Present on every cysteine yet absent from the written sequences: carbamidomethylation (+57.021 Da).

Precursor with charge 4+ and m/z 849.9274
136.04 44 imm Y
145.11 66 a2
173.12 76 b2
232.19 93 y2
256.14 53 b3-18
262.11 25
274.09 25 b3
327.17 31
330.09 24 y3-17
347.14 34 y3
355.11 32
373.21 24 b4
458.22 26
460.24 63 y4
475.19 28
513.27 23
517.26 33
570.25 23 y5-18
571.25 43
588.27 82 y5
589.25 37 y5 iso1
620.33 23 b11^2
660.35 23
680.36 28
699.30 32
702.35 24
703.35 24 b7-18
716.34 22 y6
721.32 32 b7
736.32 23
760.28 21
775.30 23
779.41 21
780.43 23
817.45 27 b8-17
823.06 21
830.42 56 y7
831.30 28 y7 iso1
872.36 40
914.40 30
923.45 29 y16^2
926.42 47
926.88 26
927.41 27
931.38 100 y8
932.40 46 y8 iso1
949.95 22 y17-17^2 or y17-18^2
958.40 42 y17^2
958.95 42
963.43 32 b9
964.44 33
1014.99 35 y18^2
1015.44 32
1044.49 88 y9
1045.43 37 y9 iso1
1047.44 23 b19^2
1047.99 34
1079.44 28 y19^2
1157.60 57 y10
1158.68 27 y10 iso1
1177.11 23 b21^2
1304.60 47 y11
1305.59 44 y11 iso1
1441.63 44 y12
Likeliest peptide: TATVFNSLEYLELAM(ox)NAAHFIITNQQIDGR
Confidence in the match: 99%
Next best: none
Mods: oxidation on M15; Formula: C150H234N40O48S; Monoisotopic mass: 3395.6820 Da; Precursor mass error: -0.4 ppm; Matched intensity: 67%; Cleavages seen: 20 of 29; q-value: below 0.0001; From protein: Spermatogenesis-associated protein 20-like TRX domain-containing protein (Tery_0863, Q117Q5); Protein positions: 446-475; Order not fixed by the main ion series: T1-A2, F5-S7, L8-E9, Y10-L11, M15-A18, G29-R30

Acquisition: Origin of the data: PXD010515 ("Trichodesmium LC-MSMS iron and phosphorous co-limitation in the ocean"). Source organism: Trichodesmium erythraeum IMS101. The sample: strain: IMS101. Digest: trypsin. Measurements were performed with Orbitrap Fusion as the instrument. Fragment tolerance: 0.5 m/z.